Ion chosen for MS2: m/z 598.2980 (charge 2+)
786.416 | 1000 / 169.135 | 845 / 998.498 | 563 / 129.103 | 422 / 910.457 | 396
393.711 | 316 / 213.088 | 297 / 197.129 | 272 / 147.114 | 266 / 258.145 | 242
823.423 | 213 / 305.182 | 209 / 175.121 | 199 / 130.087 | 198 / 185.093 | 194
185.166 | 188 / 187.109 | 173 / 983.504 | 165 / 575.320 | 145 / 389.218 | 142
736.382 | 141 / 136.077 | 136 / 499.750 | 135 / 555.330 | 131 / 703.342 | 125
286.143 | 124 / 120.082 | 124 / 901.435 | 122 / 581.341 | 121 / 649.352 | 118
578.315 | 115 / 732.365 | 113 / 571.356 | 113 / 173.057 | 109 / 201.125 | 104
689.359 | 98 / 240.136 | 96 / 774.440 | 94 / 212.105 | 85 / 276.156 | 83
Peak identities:
129.103  y1-H2O
130.087  y1-NH3
147.114  y1
173.057  b2
187.109  y2-NH3
258.145  a3
286.143  b3
305.182  y3
578.315  y6
649.352  y7
736.382  y8
823.423  y9
910.457  y10
Top candidate: DGLSSSASSVTGK (confidence 99%)
Calculated mass: 1194.5728 Da
Error: +7.2 ppm
Share of listed intensity explained: 31%
Backbone bonds with an ion: 8 of 12
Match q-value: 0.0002
Precursor neutral mass: 1194.581 Da
Order not fixed by the main ion series: D1-G2, S8-V10, T11-G12

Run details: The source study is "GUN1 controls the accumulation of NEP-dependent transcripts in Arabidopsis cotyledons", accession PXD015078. Taxonomy: Arabidopsis thaliana. Conditions of this sample: strain: Col-0; genotype: wild type; material: seedlings (cotyledons); treatment: lincomycin; time: 6 days after sowing; extract: soluble protein fraction. Proteins were proteolysed with trypsin. MS instrument: Q Exactive.